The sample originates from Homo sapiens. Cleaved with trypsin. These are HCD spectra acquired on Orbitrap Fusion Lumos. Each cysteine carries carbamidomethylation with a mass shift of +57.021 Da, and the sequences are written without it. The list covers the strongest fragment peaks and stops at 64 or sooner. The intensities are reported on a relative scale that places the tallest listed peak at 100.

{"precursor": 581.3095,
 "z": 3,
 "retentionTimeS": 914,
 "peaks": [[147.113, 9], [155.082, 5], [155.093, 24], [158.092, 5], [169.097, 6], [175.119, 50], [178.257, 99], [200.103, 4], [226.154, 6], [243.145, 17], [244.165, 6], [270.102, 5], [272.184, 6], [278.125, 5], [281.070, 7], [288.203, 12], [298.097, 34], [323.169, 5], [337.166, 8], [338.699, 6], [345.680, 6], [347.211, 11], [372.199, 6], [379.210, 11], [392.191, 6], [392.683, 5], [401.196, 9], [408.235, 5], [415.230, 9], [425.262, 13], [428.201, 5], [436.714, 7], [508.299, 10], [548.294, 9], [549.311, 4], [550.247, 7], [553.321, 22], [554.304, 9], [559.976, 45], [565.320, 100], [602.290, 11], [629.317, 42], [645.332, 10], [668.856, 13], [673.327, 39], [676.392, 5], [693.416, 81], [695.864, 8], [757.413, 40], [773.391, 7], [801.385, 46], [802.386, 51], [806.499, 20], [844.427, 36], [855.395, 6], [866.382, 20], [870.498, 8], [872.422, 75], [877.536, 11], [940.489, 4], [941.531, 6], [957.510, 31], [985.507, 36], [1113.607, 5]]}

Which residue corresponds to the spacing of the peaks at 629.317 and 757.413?
The two peaks differ by 128.096; this matches lysine (K), residue mass 128.095.

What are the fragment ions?
y5-CH4SO+ 565.320, y6-CH4SO+ 693.416, b8+ 872.422, y1+ 175.119, b7+ 801.385, p-CH4SO+++ 559.976, y5+ 629.317, y6+ 757.413, b6+ 673.327, a8+ 844.427, b9+ 985.507, a9+ 957.510, y7-CH4SO+ 806.499, y3+ 425.262, y2+ 288.203, y8-CH4SO+ 877.536, y6-CH4SO++ 347.211, y6++ 379.210, b5+ 602.290, y4-CH4SO+ 508.299, a6+ 645.332, b7++ 401.196, b10-H2O++ 548.294, y7+ 870.498, b6++ 337.166, a7+ 773.391, b8++ 436.714, b7-H2O++ 392.191, b3+ 372.199, y8+ 941.531, b8-NH3+ 855.395, y1-NH3+ 158.092, b7-NH3++ 392.683, b8-NH3++ 428.201, b10+ 1113.607, y3-NH3+ 408.235

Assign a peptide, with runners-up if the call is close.
#1 NTRETAQAIKGM(+15.99)HIR - 0.99

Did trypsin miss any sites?
The peptide has 2, after R3 and K10.